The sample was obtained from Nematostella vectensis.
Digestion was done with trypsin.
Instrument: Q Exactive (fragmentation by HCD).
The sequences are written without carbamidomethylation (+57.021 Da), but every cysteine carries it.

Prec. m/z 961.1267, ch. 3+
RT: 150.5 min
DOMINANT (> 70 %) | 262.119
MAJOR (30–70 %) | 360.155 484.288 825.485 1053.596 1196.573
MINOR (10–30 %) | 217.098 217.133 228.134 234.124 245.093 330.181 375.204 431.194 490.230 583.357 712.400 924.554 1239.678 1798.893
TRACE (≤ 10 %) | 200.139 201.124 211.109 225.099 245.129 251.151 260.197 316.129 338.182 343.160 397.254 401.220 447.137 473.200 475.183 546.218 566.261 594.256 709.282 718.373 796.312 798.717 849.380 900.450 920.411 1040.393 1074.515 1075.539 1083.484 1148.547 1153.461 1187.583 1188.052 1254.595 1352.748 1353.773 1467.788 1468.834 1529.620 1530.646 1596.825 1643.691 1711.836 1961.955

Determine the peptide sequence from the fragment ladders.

Taking the precursor at m/z 961.1267 with its charge of 3+, we get a neutral mass of 2880.358 Da.

The y series goes from the C-terminus, and its starting value is water plus a proton (19.018):
y2 260.197: +241.179 = a mass that would fit K + L/I
y3 397.254: +137.057 = H
y4 484.288: +87.034 = S
y5 583.357: +99.069 = V
y6 712.400: +129.043 = E
y7 825.485: +113.085 = L/I
y8 924.554: +99.069 = V
y9 1053.596: +129.042 = E
y10 1239.678: +186.082 = W
y11 1352.748: +113.070 = L/I
y12 1467.788: +115.040 = D
y13 1596.825: +129.037 = E
y15 1798.893: +202.068 = a mass that would fit A + M, or D + S
y16 1961.955: +163.062 = Y
End of the y ladder to MH+: 919.41 = residues not identified by this step

b ions read from the N-terminal end; the starting point is a proton (1.007):
b2 262.119: +261.112 = a mass that would fit F + N
b3 375.204: +113.085 = L/I
b4 490.230: +115.026 = D
b(n) 849.380: +359.150 = residues not identified by this step
b(n) 920.411: +71.031 = A
b(n) 1083.484: +163.073 = Y
b(n) 1529.620: +446.136 = residues not identified by this step

So far the sequence reads <gap 261.112>LD<gap 359.150>AY<gap 202.068>EDLWEVLEVSH<gap 241.179>, with masses in place of the unread parts. L is written for L/I.

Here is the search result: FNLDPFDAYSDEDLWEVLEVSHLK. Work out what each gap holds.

261.112: FN, 261.111 by calculation
359.150: PFD, 359.148 by calculation
202.068: SD, 202.059 by calculation
241.179: LK, 241.179 by calculation
Total: 2880.349 Da calculated, 2880.358 Da from the precursor.

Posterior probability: 0.99
Fragment annotation: 200.139 (internal NL-CO), 217.133 (internal PF-CO), 225.099 (internal SH), 228.134 (internal NL), 234.124 (a2), 245.093 (b2-NH3), 245.129 (internal PF), 251.151 (internal HL), 260.197 (y2), 262.119 (b2), 316.129 (internal WE), 338.182 (internal SHL), 343.160 (internal NLD), 360.155 (internal DPF), 375.204 (b3), 397.254 (y3), 431.194 (internal PFDA), 447.137 (internal SDED), 473.200 (b4-NH3), 475.183 (internal DPFD), 484.288 (y4), 490.230 (b4), 583.357 (y5), 594.256 (internal PFDAY), 712.400 (y6), 825.485 (y7), 849.380 (b7), 920.411 (b8), 924.554 (y8), 1053.596 (y9), 1074.515 (y18 2+), 1083.484 (b9), 1188.052 (y20-NH3 2+), 1196.573 (y20 2+), 1239.678 (y10), 1352.748 (y11), 1467.788 (y12), 1529.620 (b13), 1596.825 (y13), 1798.893 (y15), 1961.955 (y16)